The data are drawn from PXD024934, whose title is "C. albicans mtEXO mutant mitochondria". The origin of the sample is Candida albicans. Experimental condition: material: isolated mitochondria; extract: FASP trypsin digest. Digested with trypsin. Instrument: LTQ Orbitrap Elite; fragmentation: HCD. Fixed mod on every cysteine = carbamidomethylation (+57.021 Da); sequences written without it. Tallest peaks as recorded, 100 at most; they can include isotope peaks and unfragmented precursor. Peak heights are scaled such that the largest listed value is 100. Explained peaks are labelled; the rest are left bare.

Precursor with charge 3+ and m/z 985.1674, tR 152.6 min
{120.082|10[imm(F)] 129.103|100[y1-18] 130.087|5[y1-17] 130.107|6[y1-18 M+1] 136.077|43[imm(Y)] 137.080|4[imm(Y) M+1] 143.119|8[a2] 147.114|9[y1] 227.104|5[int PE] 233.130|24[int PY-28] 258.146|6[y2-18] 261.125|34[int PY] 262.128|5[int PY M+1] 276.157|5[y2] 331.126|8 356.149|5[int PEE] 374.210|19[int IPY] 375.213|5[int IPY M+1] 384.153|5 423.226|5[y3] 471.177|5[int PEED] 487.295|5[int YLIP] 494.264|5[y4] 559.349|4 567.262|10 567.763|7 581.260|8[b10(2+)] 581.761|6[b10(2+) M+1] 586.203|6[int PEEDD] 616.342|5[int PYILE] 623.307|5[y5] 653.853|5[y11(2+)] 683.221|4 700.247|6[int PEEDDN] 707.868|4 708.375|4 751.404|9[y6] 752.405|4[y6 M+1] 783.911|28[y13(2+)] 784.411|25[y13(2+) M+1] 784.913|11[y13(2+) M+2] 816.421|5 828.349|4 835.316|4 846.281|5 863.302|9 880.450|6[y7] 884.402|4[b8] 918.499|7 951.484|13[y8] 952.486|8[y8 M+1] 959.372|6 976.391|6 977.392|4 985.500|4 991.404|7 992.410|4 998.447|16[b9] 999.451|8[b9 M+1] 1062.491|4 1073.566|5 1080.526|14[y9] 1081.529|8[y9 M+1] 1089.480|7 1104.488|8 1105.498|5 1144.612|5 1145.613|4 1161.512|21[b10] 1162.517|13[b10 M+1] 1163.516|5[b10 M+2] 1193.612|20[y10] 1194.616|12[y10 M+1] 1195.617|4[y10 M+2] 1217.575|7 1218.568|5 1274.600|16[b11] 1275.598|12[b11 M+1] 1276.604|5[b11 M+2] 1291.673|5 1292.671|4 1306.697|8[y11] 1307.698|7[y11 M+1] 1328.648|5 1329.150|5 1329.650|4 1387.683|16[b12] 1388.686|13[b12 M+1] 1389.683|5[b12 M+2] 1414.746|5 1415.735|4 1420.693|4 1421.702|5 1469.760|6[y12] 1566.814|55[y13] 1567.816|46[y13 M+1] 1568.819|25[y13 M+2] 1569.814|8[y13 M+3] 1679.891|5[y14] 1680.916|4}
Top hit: AVKPEEDDNYLIPYILEAEKEAFEK, probability 99%
Elemental formula: C135H205N29O45
Theoretical neutral mass: 2952.4644 Da
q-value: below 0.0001
Protein's organism: Candida albicans
Measured neutral mass: 2952.480 Da
Residues the ladder does not order: A1-D8